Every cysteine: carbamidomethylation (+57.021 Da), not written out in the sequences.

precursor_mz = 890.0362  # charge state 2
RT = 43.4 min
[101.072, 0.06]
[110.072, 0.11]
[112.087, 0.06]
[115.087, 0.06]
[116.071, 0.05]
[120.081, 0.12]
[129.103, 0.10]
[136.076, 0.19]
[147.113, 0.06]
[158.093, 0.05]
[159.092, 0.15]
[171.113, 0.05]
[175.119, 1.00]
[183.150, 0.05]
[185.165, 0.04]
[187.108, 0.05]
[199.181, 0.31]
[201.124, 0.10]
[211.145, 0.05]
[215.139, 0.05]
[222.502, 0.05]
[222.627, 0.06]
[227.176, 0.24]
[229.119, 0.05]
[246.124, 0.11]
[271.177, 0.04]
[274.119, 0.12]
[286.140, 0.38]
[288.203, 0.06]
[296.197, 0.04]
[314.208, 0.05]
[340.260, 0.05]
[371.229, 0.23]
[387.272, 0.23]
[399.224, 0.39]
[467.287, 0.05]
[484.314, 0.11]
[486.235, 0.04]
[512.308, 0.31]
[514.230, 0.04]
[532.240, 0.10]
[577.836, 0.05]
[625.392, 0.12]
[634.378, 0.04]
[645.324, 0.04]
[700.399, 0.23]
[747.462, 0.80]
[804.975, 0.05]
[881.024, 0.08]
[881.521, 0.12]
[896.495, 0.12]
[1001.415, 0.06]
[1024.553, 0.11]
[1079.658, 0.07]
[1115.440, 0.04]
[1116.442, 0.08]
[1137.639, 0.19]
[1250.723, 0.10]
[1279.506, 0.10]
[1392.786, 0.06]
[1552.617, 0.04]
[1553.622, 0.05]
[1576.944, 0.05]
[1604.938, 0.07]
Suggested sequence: IGDILLLQGRPSQ[Deamidated]VIR
Reliability: high, 95%
Lower-ranked matches: none close
Mods: deamidation on Q13
Monoisotopic mass: 1778.0414 Da
Error: +9.2 ppm
Bond coverage: 9 of 15
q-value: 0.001
Protein: Predicted protein (F2DTW2)
Location: 84-99
Protein's organism: Hordeum vulgare
Order taken from the database: I1-G2, L7-R10, P11-Q13
Labelled peaks:
m/z 101.072: Q immonium
m/z 112.087: R-NH3 immonium
m/z 158.093: y1-NH3
m/z 171.113: b2
m/z 175.119: y1
m/z 199.181: int IL-CO
m/z 201.124: int DI-CO
m/z 227.176: int IL
m/z 229.119: int DI
m/z 271.177: y2-NH3
m/z 286.140: b3
m/z 288.203: y2
m/z 340.260: int ILL
m/z 371.229: a4
m/z 387.272: y3
m/z 399.224: b4
m/z 484.314: a5
m/z 512.308: b5
m/z 577.836: y10^2
m/z 625.392: b6
m/z 634.378: y11^2
m/z 700.399: y6
m/z 747.462: y13^2
m/z 804.975: y14^2
m/z 881.024: prec-H2O^2
m/z 881.521: prec-NH3^2
m/z 896.495: y8-NH3
m/z 1024.553: y9-NH3
m/z 1079.658: b10
m/z 1137.639: y10-NH3
m/z 1250.723: y11-NH3
m/z 1392.786: b13
m/z 1576.944: a15
m/z 1604.938: b15

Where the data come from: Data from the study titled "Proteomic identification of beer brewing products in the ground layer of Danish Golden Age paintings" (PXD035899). Sample conditions: material: painting ground layer (canvas). Proteolysis was carried out with trypsin. Mass spectrometer Q Exactive HF, fragmentation HCD.